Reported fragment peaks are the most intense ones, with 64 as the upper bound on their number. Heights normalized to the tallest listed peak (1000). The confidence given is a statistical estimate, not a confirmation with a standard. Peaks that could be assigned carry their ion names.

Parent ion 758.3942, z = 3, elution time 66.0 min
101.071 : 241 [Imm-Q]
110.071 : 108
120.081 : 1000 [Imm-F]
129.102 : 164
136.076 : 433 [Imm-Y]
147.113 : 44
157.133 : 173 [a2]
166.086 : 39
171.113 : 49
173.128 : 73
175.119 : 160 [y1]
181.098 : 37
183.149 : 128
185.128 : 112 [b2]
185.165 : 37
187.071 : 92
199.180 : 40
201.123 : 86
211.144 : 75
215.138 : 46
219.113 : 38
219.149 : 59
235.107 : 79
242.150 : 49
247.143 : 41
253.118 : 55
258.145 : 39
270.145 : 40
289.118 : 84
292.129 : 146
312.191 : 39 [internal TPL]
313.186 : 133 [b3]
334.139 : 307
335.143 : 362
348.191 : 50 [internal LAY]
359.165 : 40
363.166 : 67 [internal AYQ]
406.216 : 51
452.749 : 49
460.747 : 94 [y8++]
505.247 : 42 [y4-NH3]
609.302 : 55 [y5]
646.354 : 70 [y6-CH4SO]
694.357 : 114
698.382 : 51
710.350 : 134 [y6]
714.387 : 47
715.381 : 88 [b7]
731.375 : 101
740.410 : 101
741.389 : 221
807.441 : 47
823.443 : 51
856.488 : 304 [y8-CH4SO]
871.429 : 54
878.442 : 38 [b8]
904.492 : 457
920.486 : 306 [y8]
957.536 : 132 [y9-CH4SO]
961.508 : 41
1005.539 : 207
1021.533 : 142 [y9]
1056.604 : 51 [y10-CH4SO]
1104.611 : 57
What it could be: {"ALQMSLAYQFVTPLTSM(ox)TVR": "95%"}
Modified residues: oxidation on M17
Formula: C101H165N25O30S2
Monoisotopic mass: 2272.1596 Da
Explained intensity: 49%
Observed mass: 2272.161 Da
Stretches of unproven order: A1-L2, M4-A7, Q9-V11, P13-L14, S16-V19

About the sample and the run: Proteolytic enzyme: trypsin. The mass spectrometer used for acquisition was Q Exactive HF-X.